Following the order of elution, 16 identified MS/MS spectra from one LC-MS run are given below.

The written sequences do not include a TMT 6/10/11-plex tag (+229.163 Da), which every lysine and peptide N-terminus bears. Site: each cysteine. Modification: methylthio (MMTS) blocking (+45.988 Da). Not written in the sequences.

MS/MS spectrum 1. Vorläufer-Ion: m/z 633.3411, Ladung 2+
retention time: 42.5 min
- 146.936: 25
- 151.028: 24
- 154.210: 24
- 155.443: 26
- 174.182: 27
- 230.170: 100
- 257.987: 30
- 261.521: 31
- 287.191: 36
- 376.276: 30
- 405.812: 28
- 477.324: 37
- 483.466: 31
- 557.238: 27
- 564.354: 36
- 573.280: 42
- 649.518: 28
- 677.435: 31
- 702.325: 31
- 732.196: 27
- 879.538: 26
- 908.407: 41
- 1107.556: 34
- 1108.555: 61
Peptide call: GGNDESTK
ID confidence: near certain, 99%
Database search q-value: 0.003
Marked peaks: 376.276 is y1, 477.324 is y2, 564.354 is y3, 287.191 is b1, 573.280 is b4, 702.325 is b5, 230.170 is whole tag

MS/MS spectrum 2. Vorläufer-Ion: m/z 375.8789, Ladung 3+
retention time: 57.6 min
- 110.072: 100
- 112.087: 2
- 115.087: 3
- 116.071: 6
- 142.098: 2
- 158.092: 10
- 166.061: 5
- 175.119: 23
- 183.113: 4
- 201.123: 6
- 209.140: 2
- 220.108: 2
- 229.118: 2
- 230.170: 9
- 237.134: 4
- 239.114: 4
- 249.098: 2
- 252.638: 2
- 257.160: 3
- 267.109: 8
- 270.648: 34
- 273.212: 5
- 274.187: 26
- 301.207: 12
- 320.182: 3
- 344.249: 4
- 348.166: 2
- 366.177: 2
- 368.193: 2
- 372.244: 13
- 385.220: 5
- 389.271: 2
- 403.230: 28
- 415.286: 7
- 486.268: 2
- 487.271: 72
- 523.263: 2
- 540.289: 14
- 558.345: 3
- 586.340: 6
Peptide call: AADVHEVR
ID confidence: near certain, 99%
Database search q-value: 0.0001
Marked peaks: 175.119 is y1, 274.187 is y2, 403.230 is y3, 540.289 is y4, 270.648 is y4^2+, 320.182 is y5^2+, 301.207 is b1, 372.244 is b2, 487.271 is b3, 586.340 is b4, 158.092 is y1-17, 257.160 is y2-17, 385.220 is y3-18, 523.263 is y4-17, 273.212 is a1, 344.249 is a2, 558.345 is a4, 201.123 is int EV-28, 209.140 is int VH-28, 229.118 is int EV, 237.134 is int VH, 239.114 is int HE-28, 249.098 is int HE-18, 267.109 is int HE, 348.166 is int VHE-18, 366.177 is int VHE, 110.072 is imm(H), 112.087 is imm(R-17), 230.170 is whole tag

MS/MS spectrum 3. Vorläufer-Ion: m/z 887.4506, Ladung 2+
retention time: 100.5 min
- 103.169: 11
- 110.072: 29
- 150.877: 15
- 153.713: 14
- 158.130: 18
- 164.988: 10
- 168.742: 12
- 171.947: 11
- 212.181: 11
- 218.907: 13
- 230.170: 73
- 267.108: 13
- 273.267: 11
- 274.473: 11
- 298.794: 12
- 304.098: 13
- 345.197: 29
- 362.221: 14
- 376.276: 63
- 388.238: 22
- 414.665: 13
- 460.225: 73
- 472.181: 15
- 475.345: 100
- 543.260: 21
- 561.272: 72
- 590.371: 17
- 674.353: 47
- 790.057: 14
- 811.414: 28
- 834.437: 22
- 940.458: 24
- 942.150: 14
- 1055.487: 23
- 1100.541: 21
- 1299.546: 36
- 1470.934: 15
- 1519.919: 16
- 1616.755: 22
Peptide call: DDTIHEDEDVK
ID confidence: near certain, 99%
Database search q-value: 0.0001
Marked peaks: 376.276 is y1, 475.345 is y2, 590.371 is y3, 834.437 is y5, 1100.541 is y7, 345.197 is b1, 460.225 is b2, 561.272 is b3, 674.353 is b4, 811.414 is b5, 940.458 is b6, 1055.487 is b7, 1299.546 is b9, 543.260 is b3-18, 267.108 is int HE, 110.072 is imm(H), 230.170 is whole tag

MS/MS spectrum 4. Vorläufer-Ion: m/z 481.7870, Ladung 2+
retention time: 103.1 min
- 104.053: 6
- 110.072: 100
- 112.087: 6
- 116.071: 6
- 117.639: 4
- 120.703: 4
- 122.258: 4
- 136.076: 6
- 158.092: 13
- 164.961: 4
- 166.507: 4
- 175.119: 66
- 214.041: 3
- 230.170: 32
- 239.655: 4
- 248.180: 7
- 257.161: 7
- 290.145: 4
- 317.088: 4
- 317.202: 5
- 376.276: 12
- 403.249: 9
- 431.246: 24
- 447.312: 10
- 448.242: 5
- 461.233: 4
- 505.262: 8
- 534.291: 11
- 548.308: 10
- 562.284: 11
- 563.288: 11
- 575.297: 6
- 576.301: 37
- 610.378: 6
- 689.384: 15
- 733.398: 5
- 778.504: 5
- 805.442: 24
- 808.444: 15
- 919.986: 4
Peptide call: SMGAIVR
ID confidence: near certain, 98%
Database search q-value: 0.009
Marked peaks: 175.119 is y1, 317.202 is b1, 448.242 is b2, 505.262 is b3, 576.301 is b4, 689.384 is b5, 158.092 is y1-17, 257.161 is y2-17, 548.308 is a4, 104.053 is imm(M), 112.087 is imm(R-17), 230.170 is whole tag

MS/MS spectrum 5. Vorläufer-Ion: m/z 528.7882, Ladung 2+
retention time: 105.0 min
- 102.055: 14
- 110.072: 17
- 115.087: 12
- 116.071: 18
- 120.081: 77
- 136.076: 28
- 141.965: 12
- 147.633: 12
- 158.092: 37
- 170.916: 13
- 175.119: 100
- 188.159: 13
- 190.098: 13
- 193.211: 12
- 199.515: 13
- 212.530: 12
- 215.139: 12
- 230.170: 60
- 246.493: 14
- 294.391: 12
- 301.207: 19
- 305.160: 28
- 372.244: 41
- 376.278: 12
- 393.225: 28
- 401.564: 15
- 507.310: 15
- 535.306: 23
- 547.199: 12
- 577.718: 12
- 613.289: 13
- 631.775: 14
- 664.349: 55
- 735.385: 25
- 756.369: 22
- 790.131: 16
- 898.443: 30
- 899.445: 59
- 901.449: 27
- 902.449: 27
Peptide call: AAYEAFR
ID confidence: very likely, 95%
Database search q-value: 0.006
Marked peaks: 175.119 is y1, 393.225 is y3, 756.369 is y6, 301.207 is b1, 372.244 is b2, 535.306 is b3, 664.349 is b4, 735.385 is b5, 158.092 is y1-17, 305.160 is y2-17, 507.310 is a3, 102.055 is imm(E), 120.081 is imm(F), 136.076 is imm(Y), 230.170 is whole tag

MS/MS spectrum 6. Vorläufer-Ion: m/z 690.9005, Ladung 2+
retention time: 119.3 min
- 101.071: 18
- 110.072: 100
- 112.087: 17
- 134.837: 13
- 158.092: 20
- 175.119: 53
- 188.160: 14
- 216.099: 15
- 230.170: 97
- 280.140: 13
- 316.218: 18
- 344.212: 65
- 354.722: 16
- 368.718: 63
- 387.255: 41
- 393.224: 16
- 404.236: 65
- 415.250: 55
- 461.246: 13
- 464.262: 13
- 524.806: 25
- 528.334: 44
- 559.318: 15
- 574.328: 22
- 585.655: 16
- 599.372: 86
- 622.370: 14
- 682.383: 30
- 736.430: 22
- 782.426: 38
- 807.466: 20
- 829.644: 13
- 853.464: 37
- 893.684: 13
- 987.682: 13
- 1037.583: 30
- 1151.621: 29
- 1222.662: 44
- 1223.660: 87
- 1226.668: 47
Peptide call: NALAHALQSAR
ID confidence: near certain, 99%
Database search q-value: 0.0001
Marked peaks: 175.119 is y1, 461.246 is y4, 574.328 is y5, 782.426 is y7, 853.464 is y8, 1037.583 is y10, 344.212 is b1, 415.250 is b2, 528.334 is b3, 599.372 is b4, 736.430 is b5, 368.718 is b5^2+, 807.466 is b6, 404.236 is b6^2+, 524.806 is b8^2+, 158.092 is y1-17, 559.318 is b9-18^2+, 316.218 is a1, 387.255 is a2, 682.383 is parent-17^2+, 216.099 is int QS, 280.140 is int AHA, 393.224 is int ALAH, 101.071 is imm(Q), 110.072 is imm(H), 112.087 is imm(R-17), 230.170 is whole tag

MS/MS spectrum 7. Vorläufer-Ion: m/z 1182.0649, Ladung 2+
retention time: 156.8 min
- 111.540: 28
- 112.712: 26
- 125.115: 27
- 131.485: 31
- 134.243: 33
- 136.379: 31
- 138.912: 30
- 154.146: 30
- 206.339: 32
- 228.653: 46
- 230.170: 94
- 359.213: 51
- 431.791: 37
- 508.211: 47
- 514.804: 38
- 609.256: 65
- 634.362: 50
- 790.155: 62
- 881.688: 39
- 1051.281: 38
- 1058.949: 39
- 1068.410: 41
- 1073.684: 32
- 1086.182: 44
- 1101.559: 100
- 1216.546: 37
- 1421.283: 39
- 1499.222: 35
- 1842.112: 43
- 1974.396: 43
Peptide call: ECTPELGEGAPPASDEEK
ID confidence: very likely, 90%
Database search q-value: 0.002
Marked peaks: 634.362 is y3, 1101.559 is y8, 359.213 is b1, 508.211 is b2, 609.256 is b3, 230.170 is whole tag

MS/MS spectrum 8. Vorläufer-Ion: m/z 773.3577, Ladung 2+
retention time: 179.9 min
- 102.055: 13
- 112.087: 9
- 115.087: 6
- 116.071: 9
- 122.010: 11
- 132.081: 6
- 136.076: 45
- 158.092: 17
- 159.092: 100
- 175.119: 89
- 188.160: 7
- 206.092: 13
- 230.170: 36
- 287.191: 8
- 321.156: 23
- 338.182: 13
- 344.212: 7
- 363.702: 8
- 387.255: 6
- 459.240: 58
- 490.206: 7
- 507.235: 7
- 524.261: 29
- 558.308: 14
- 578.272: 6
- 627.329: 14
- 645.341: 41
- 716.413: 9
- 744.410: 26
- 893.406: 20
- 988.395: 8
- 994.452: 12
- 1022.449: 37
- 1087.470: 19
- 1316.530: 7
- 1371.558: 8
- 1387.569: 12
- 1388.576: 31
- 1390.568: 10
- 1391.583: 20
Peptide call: GGDVSVCEWYR
ID confidence: near certain, 99%
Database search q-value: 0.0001
Marked peaks: 175.119 is y1, 338.182 is y2, 524.261 is y3, 988.395 is y7, 1087.470 is y8, 287.191 is b1, 344.212 is b2, 459.240 is b3, 558.308 is b4, 645.341 is b5, 744.410 is b6, 893.406 is b7, 1022.449 is b8, 158.092 is y1-17, 321.156 is y2-17, 507.235 is y3-17, 627.329 is b5-18, 716.413 is a6, 994.452 is a8, 102.055 is imm(E), 112.087 is imm(R-17), 136.076 is imm(Y), 159.092 is imm(W), 230.170 is whole tag

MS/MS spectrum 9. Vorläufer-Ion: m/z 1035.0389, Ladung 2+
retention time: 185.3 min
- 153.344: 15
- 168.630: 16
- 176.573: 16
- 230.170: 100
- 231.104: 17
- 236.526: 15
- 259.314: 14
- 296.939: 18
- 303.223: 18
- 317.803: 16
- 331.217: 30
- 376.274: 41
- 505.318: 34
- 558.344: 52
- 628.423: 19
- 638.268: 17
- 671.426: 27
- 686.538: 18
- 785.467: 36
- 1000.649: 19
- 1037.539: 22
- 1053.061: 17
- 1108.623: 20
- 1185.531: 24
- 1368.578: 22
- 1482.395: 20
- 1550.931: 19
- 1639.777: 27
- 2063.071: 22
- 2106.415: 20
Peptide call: TVQLNVCSSEEVEK
ID confidence: near certain, 99%
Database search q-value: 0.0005
Marked peaks: 376.274 is y1, 505.318 is y2, 1185.531 is y8, 1639.777 is y12, 331.217 is b1, 558.344 is b3, 671.426 is b4, 785.467 is b5, 303.223 is a1, 230.170 is whole tag

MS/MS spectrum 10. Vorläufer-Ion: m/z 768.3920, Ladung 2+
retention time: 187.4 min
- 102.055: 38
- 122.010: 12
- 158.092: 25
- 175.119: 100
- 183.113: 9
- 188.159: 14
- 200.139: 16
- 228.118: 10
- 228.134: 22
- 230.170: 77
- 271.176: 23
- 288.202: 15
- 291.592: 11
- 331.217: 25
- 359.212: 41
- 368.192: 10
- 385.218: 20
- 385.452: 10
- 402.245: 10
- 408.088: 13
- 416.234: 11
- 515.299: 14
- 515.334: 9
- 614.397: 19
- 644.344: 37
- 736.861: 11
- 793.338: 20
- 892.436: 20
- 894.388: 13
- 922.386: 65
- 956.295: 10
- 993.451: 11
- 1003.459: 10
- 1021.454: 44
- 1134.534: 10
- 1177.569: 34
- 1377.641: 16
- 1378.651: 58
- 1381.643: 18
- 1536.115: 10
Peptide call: EGVECEVINLR
ID confidence: near certain, 99%
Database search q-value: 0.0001
Marked peaks: 175.119 is y1, 288.202 is y2, 402.245 is y3, 515.334 is y4, 614.397 is y5, 892.436 is y7, 1177.569 is y10, 359.212 is b1, 416.234 is b2, 515.299 is b3, 644.344 is b4, 793.338 is b5, 922.386 is b6, 1021.454 is b7, 1134.534 is b8, 158.092 is y1-17, 271.176 is y2-17, 385.218 is y3-17, 331.217 is a1, 894.388 is a6, 993.451 is a7, 200.139 is int IN-28, 228.134 is int IN, 408.088 is int ECE, 102.055 is imm(E), 230.170 is whole tag

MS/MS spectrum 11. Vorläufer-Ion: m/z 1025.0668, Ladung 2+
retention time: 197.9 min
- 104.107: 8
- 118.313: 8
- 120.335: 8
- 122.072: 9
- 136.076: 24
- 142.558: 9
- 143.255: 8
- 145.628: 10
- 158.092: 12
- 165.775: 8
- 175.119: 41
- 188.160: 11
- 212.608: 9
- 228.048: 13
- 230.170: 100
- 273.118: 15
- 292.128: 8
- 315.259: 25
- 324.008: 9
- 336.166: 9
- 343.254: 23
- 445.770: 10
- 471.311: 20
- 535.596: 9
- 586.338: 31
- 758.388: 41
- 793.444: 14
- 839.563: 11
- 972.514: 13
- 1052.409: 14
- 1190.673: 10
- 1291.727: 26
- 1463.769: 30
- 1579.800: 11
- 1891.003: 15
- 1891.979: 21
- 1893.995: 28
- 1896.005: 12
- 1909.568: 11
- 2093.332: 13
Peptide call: LQDGDLTLYQSNAILR
ID confidence: very likely, 90%
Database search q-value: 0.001
Marked peaks: 175.119 is y1, 1291.727 is y11, 343.254 is b1, 471.311 is b2, 586.338 is b3, 758.388 is b5, 972.514 is b7, 1463.769 is b11, 158.092 is y1-17, 315.259 is a1, 273.118 is int SNA, 292.128 is int YQ, 136.076 is imm(Y), 230.170 is whole tag

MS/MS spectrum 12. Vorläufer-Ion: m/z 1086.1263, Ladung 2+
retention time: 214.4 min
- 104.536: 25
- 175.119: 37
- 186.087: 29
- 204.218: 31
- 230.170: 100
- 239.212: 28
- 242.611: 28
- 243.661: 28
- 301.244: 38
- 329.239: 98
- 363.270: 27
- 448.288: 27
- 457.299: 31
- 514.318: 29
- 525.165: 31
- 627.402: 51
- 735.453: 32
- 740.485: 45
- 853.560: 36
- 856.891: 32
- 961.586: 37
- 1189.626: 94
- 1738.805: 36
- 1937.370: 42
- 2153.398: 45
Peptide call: VQGLLIEPAANSYVLAQR
ID confidence: very likely, 90%
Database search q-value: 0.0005
Marked peaks: 175.119 is y1, 1189.626 is y11, 329.239 is b1, 457.299 is b2, 514.318 is b3, 627.402 is b4, 740.485 is b5, 853.560 is b6, 301.244 is a1, 186.087 is int QG, 230.170 is whole tag

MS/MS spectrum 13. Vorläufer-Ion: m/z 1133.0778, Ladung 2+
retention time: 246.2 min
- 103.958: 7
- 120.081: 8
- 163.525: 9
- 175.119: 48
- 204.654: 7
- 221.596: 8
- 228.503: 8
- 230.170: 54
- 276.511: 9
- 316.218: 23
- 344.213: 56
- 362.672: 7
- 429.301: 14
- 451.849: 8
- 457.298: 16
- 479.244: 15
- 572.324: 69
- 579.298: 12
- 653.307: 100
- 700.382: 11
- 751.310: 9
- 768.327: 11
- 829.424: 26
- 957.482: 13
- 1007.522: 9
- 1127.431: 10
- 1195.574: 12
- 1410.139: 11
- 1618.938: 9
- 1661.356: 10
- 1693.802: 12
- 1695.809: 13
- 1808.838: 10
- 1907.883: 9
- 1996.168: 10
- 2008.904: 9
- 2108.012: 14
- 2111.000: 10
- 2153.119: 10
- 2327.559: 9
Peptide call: NLDQEQLSQVLDAMFER
ID confidence: near certain, 99%
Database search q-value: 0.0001
Marked peaks: 175.119 is y1, 653.307 is y5, 768.327 is y6, 1195.574 is y10, 1693.802 is y14, 1808.838 is y15, 344.213 is b1, 457.298 is b2, 572.324 is b3, 700.382 is b4, 829.424 is b5, 957.482 is b6, 751.310 is y6-17, 316.218 is a1, 429.301 is a2, 120.081 is imm(F), 230.170 is whole tag

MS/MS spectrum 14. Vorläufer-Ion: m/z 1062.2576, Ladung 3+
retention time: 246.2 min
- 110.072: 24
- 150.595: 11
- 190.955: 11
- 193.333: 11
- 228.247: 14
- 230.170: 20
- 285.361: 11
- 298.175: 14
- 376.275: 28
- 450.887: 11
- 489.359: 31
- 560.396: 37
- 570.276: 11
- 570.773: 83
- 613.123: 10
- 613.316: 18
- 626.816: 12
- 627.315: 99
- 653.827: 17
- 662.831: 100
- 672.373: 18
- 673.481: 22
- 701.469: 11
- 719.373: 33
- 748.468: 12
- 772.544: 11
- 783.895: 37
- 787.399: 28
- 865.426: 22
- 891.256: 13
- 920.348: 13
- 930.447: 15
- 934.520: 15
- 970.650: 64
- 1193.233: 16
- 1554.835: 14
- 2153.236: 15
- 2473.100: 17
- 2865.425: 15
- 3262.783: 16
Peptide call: VDIDDHTDLALEYEVSAVPTVLAIK
ID confidence: near certain, 99%
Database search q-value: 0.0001
Marked peaks: 376.275 is y1, 489.359 is y2, 560.396 is y3, 673.481 is y4, 772.544 is y5, 970.650 is y7, 672.373 is b4, 787.399 is b5, 570.773 is b8^2+, 627.315 is b9^2+, 662.831 is b10^2+, 719.373 is b11^2+, 783.895 is b12^2+, 865.426 is b13^2+, 653.827 is b10-18^2+, 298.175 is int VPT, 110.072 is imm(H), 230.170 is whole tag

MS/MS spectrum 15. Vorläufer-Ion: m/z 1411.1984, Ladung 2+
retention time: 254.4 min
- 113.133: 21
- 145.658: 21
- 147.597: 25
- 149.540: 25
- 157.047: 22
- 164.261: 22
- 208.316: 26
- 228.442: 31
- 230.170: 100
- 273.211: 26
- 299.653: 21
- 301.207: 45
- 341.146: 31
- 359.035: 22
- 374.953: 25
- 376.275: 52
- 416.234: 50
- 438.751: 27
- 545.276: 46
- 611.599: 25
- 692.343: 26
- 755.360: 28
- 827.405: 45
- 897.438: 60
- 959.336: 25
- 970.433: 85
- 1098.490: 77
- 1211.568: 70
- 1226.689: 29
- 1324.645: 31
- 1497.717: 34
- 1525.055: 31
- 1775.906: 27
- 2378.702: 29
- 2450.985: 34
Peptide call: ADEFYDQLLPENFIAACTEK
ID confidence: near certain, 99%
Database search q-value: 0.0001
Marked peaks: 376.275 is y1, 755.360 is y4, 897.438 is y6, 1497.717 is y11, 301.207 is b1, 416.234 is b2, 545.276 is b3, 692.343 is b4, 970.433 is b6, 1098.490 is b7, 1211.568 is b8, 1324.645 is b9, 273.211 is a1, 341.146 is int PEN, 230.170 is whole tag

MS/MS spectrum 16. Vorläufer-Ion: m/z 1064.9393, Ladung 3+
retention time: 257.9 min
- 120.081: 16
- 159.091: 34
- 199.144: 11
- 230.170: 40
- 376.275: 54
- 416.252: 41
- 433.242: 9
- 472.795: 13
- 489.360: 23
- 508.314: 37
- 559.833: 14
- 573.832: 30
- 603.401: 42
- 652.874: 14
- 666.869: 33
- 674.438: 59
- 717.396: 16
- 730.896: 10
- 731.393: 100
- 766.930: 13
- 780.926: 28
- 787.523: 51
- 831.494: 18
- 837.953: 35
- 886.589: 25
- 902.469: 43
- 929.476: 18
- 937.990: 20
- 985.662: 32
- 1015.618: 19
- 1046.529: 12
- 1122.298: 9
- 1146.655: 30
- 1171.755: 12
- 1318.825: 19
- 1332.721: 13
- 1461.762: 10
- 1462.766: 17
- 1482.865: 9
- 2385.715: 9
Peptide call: KEDIAMWEVNEAFSVVVLANIK
ID confidence: near certain, 99%
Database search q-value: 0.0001
Marked peaks: 376.275 is y1, 489.360 is y2, 603.401 is y3, 674.438 is y4, 787.523 is y5, 886.589 is y6, 985.662 is y7, 1171.755 is y9, 1318.825 is y10, 831.494 is b3, 416.252 is b3^2+, 472.795 is b4^2+, 1015.618 is b5, 508.314 is b5^2+, 1146.655 is b6, 573.832 is b6^2+, 1332.721 is b7, 666.869 is b7^2+, 1461.762 is b8, 731.393 is b8^2+, 780.926 is b9^2+, 837.953 is b10^2+, 902.469 is b11^2+, 937.990 is b12^2+, 929.476 is b12-17^2+, 1046.529 is b14-17^2+, 199.144 is int VV, 433.242 is int FSVV, 120.081 is imm(F), 159.091 is imm(W), 230.170 is whole tag, 1462.766 is b8 isotope

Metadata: The material is from Oryctolagus cuniculus. The study tests whether microflow LC-MS/MS can replace nanoflow LC-MS/MS for deep TMT-based proteomics, applied to rabbit left ventricular myocardium from severe daunorubicin-induced cardiomyopathy. Three daunorubicin-treated and three saline control rabbits were TMT-labelled, pooled, and analysed after 1D or 2D (high-pH fractionation) separation. Sample details: strain: New Zealand White; material: left ventricular myocardium; tmt channels: daunorubicin-treated and saline control, 3 animals each. The proteins underwent trypsin digestion. Acquisition details: instrument Q Exactive, fragmentation HCD.